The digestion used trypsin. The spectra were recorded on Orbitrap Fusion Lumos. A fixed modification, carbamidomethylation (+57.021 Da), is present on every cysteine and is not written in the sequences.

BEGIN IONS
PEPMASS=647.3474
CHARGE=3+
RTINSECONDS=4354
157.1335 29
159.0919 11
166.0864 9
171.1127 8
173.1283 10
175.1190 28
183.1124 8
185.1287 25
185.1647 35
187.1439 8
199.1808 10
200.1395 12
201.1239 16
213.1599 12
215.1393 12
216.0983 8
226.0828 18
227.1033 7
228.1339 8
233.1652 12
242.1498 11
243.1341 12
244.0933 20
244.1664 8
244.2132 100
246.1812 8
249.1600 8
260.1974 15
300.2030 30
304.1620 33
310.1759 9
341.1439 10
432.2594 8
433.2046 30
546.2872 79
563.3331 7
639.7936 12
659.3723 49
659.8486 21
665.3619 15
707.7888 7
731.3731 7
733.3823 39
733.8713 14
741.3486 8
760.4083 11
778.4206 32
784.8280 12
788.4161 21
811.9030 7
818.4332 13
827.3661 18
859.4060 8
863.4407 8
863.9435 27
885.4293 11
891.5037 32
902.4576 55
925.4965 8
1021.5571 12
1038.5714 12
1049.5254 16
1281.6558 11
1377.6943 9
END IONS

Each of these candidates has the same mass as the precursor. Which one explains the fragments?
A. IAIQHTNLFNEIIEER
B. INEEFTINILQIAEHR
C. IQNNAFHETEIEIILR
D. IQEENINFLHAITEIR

Chosen: A (IAIQHTNLFNEIIEER). Count the b and y ions that match: 15 for A, 2 for B, 2 for C and 2 for D.

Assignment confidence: 99%
What each peak is:
157.13  a2
175.12  y1
185.13  b2
200.14  int. NL-CO
215.14  int. EI-CO
216.10  int. TN
226.08  int. NE-H2O
228.13  int. NL
242.15  int. IQ
243.13  int. EI
244.09  int. NE
304.16  y2
433.20  y3
546.29  y4
563.33  b5
659.37  y5
760.41  b7-H2O
778.42  b7
788.42  y6
885.43  y7-NH3
891.50  b8
902.46  y7
1038.57  b9
1049.53  y8
1281.66  b11
1377.69  y11